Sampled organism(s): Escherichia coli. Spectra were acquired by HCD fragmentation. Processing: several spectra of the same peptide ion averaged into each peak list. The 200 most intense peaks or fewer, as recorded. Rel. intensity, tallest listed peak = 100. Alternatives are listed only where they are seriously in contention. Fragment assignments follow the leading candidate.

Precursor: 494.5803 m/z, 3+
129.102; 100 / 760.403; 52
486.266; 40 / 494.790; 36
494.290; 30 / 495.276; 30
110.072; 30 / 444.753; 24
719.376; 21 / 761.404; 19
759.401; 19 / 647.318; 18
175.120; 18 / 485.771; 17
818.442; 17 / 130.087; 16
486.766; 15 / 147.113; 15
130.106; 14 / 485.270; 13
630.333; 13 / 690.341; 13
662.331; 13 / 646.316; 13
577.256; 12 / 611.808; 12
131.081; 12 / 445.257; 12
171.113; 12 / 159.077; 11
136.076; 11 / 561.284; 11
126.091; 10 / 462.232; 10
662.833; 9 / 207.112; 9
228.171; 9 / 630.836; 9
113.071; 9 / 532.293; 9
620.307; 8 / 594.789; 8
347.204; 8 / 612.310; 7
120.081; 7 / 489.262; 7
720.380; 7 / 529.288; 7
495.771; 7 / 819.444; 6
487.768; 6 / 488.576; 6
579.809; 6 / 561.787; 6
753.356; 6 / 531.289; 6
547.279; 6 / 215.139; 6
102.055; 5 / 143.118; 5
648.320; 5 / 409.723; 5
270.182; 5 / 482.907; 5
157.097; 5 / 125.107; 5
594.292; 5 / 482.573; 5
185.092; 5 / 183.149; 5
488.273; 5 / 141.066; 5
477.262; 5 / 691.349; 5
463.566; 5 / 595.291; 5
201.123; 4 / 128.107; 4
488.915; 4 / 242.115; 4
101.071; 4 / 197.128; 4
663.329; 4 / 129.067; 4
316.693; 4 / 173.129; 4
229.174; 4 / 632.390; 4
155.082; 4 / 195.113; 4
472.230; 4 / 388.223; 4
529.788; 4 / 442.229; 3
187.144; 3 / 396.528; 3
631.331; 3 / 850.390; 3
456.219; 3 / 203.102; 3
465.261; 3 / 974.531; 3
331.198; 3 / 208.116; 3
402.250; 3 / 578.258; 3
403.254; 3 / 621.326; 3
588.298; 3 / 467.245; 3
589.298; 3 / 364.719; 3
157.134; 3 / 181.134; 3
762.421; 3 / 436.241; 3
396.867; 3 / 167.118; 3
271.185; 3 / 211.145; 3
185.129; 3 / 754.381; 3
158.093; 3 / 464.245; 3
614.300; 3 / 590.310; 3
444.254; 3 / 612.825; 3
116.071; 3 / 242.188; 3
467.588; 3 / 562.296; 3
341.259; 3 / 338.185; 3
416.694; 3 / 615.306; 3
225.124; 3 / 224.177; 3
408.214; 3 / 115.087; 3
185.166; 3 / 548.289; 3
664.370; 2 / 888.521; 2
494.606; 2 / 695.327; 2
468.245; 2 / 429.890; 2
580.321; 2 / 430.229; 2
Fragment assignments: 131.08 = a2, 141.07 = b2-H2O, 158.09 = y1-NH3, 159.08 = b2, 175.12 = y1, 242.12 = b3-H2O, 347.20 = y3, 408.21 = y11^3, 409.72 = y7^2, 462.23 = y4, 488.58 = p-H2O^3, 488.92 = p-H2O^3 M+1, 529.29 = y10-CH4SO^2, 529.79 = y10-CH4SO^2 M+1, 561.28 = y10^2, 561.79 = y10^2 M+1, 562.30 = y10^2 M+2, 577.26 = y5, 578.26 = y5 M+1, 579.81 = y11-CH4SO^2, 580.32 = y11-CH4SO^2 M+1, 594.79 = b12-H2O^2, 595.29 = b12-H2O^2 M+1, 611.81 = y11^2, 612.31 = y11^2 M+1, 630.33 = y12-CH4SO^2, 630.84 = y12-CH4SO^2 M+1, 631.33 = y12-CH4SO^2 M+2, 662.33 = y12^2, 662.83 = y12^2 M+1, 663.33 = y12^2 M+2, 690.34 = y6, 691.35 = y6 M+1, 818.44 = y7, 819.44 = y7 M+1, 974.53 = y9
Peptide: GTTTM[Oxidation]GVKLDDATR
Chance of being right: 0.99
Intensity explained: 22%
Backbone bonds with an ion: 10 of 13
Species: Escherichia coli
Residues whose order the peaks leave open: G1-T2, G6-V7, A12-T13